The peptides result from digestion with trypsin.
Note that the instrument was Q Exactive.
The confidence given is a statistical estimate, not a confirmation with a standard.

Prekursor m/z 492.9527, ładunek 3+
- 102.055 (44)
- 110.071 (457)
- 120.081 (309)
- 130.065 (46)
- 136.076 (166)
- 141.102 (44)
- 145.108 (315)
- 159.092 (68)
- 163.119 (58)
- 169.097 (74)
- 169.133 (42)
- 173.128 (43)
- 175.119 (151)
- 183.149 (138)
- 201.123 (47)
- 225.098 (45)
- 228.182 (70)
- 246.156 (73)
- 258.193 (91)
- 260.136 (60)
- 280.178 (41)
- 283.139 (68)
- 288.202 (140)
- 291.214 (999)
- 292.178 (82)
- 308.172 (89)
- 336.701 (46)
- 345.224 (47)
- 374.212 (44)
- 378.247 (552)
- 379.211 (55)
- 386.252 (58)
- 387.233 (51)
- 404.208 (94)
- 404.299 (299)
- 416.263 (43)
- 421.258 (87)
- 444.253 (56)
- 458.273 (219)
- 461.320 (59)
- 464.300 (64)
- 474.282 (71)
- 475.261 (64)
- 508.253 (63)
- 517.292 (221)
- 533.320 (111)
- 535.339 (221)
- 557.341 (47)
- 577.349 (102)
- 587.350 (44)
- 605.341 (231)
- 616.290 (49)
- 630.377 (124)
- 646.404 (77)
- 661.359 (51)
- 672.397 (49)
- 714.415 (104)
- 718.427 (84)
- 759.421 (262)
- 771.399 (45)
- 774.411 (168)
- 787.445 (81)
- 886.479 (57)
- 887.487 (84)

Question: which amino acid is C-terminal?
K, that is, lysine.

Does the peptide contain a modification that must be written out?
Yes. Mods: an iTRAQ 4-plex tag on the N-terminus and an iTRAQ 4-plex tag on K10.

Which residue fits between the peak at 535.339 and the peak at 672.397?
The gap comes to 137.058. The residue that fits is histidine (H), residue mass 137.059.

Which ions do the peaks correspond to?
y1 at 291.214; imm H at 110.071; cleaved tag at 145.108; imm F at 120.081; y2 at 404.299; b4 at 605.341; y3 at 535.339; b3 at 458.273; a4 at 577.349; b1 at 258.193; b5 at 718.427; b6-H2O at 787.445; b2 at 387.233; y4 at 672.397; int. IS at 201.123; y4^2 at 336.701; int. SH at 225.098; imm E at 102.055; int. IS-CO at 173.128

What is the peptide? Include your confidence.
[+144.1021]-LEAFISHMLK[+144.1021]
How sure: near certain

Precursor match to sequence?
The error is -3.5 ppm, given a calculated m/z of 492.9544.

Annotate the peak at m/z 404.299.
You are looking at y2 at m/z 404.299, which corresponds to the last 2 residues (LK), charge 1+.